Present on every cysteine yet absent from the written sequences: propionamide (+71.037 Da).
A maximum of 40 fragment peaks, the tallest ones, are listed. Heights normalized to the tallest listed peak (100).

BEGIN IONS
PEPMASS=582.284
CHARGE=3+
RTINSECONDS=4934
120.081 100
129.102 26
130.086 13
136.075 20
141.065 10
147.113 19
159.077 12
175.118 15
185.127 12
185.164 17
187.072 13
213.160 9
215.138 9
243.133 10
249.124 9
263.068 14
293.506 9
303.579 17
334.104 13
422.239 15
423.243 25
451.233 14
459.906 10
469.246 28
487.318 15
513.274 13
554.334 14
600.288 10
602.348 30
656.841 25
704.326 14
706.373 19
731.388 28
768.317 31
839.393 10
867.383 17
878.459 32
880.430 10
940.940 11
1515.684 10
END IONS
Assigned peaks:
y1 147.11
y4 487.32
y5 602.35
y6 731.39
y7 878.46
y10 2+ 600.29
y11 2+ 656.84
y12 2+ 706.37
b2 187.07
b3 334.10
b7 768.32
b8 867.38
y1-H2O 129.10
y1-NH3 130.09
a2 159.08
a8 839.39
int. VI-CO 185.16
int. VI 213.16
int. DM[Oxidation] 263.07
imm. F 120.08
Best match: ADM[Oxidation]VIEAVFEDLNLK + a sodium ion in place of a proton (+21.982 Da) (site open) (confidence 90%)

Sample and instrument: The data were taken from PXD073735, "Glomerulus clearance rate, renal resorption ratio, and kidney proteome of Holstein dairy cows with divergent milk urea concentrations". Organism(s): Bos taurus. Conditions of this sample: strain: German Holstein; material: kidney cortex and medulla; medium: total mixed ration, 15% crude protein. Digested with trypsin. Acquisition was done on Q Exactive HF.